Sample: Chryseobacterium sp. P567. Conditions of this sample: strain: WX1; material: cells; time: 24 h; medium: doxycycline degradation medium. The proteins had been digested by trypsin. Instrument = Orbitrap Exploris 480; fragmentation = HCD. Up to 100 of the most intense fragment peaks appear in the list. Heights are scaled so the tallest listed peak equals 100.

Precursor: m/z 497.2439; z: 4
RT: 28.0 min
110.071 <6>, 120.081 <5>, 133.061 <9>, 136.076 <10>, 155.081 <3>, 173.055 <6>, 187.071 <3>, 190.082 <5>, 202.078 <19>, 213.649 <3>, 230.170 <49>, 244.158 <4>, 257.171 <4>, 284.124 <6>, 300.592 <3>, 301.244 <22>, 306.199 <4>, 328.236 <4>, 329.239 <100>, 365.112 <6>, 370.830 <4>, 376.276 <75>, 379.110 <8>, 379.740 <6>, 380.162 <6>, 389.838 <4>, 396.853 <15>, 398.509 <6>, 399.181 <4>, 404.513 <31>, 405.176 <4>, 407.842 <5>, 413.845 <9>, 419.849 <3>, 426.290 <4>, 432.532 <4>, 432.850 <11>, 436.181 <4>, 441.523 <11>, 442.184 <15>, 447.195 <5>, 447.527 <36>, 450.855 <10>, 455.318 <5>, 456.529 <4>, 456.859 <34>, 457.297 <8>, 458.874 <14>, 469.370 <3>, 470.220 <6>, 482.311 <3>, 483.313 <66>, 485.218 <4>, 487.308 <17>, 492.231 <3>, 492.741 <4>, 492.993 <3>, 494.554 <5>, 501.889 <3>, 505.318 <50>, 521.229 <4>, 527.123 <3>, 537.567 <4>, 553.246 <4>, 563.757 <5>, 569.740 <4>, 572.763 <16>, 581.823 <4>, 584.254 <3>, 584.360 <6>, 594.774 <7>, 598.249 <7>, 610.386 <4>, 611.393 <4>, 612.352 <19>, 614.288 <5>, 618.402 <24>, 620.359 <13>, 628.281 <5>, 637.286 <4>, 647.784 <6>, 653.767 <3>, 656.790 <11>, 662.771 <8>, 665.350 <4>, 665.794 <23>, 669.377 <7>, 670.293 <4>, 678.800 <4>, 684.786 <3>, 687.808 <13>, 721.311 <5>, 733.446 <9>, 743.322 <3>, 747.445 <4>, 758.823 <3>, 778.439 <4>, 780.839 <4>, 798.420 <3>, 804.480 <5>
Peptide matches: no reliable match